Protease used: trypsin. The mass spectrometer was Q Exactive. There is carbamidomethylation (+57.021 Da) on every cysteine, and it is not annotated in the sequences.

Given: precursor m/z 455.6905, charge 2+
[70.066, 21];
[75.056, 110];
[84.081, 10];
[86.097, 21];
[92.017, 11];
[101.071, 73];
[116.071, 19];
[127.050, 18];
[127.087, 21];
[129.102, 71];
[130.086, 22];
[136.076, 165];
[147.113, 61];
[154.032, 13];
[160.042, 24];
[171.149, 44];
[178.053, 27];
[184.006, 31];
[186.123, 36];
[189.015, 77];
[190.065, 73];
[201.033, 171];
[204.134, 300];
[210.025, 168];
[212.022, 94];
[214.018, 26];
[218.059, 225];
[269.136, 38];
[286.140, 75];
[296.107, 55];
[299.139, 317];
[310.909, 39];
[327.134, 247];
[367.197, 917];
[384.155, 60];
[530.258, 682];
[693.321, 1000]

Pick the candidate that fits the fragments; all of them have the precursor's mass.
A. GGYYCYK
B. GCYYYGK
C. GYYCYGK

B. Matched b and y ions per candidate: 1 for A, 6 for B and 4 for C.

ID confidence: 99%
Annotated peaks: y1 (147.11); y2 (204.13); y3 (367.20); y4 (530.26); y5 (693.32); b2 (218.06); y1-18 (129.10); y1-17 (130.09); y2-18 (186.12); a2 (190.07); YY-28 internal (299.14); YY internal (327.13); YYG internal (384.16); imm K-17 (84.08); imm Y (136.08)